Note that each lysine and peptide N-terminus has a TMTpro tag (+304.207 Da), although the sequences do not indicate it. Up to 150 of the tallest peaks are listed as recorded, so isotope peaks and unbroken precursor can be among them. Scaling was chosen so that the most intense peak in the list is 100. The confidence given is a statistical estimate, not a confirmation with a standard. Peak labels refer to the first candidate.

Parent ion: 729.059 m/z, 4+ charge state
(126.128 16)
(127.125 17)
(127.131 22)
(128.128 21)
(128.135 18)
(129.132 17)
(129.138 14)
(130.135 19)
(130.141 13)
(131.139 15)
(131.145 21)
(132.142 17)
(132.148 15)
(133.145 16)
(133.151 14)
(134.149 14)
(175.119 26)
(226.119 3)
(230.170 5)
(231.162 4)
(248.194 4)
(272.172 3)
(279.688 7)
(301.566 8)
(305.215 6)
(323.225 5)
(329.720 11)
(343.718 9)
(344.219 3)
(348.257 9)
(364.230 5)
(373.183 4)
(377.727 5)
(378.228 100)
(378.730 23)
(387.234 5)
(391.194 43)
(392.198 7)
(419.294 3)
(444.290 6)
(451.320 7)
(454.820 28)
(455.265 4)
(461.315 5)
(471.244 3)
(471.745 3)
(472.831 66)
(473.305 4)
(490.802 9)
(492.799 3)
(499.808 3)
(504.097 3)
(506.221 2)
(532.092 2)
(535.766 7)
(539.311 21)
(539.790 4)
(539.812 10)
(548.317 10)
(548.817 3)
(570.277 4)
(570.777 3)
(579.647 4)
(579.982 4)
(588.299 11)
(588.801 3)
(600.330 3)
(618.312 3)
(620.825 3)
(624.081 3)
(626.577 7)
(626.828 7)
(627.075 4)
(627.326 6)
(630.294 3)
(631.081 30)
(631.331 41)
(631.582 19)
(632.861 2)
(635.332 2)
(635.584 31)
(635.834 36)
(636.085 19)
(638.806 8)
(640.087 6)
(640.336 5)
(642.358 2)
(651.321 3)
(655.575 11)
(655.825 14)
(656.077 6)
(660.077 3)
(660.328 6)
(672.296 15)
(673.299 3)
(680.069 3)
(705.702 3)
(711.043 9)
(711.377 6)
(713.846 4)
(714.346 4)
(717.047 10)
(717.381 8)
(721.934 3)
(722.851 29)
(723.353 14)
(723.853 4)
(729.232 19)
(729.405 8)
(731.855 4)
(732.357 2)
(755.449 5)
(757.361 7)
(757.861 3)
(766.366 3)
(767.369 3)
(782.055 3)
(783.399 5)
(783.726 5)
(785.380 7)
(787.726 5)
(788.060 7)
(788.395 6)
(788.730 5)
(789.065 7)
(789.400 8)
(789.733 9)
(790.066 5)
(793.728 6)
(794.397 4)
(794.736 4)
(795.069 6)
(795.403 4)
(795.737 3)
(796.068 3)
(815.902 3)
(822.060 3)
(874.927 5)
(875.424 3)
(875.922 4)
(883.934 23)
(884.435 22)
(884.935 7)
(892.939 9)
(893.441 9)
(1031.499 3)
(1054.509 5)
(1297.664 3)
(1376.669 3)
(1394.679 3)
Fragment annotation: 175.119 -> y1, 391.194 -> y3, 506.221 -> y4, 461.315 -> b1, 231.162 -> b1++, 279.688 -> b2++, 343.718 -> b3++, 373.183 -> y3-H2O, 672.296 -> y6-H3PO4, 785.380 -> y7-H3PO4, 471.244 -> y8-H3PO4++, 535.766 -> y9-H3PO4++, 755.449 -> b4-H3PO4, 378.228 -> b4-H3PO4++, 455.265 -> b6-H3PO4++, 588.299 -> b8-H3PO4++, 305.215 -> whole tag, 126.128 -> reporter, 127.125 -> reporter, 127.131 -> reporter, 128.128 -> reporter, 128.135 -> reporter, 129.132 -> reporter, 129.138 -> reporter, 130.135 -> reporter, 130.141 -> reporter, 131.139 -> reporter, 131.145 -> reporter, 132.142 -> reporter, 132.148 -> reporter, 133.145 -> reporter, 133.151 -> reporter, 134.149 -> reporter, 344.219 -> b3++ 13C, 378.730 -> b4-H3PO4++ 13C, 392.198 -> y3 13C, 471.745 -> y8-H3PO4++ 13C, 588.801 -> b8-H3PO4++ 13C, 673.299 -> y6-H3PO4 13C
Top hit: RPQS[Phospho]PGVS[Phospho]PAHS[Phospho]ERLPS[Phospho]DSER
P(correct): 98%
Modified residues: phosphorylation on S4, phosphorylation on S8, phosphorylation on S12 and phosphorylation on S17 | Theoretical neutral mass: 2912.1982 Da | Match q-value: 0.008 | Species: Mus musculus | Order not shown by the fragments: S4-S17, S19-E20

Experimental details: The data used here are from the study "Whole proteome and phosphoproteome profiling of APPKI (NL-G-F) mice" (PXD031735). The sample analysed here came from Mus musculus. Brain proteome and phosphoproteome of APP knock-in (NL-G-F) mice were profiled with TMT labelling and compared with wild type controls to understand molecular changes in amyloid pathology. The sample: material: brain. Protein cleavage by trypsin. Fragmentation: HCD; instrument: Q Exactive HF.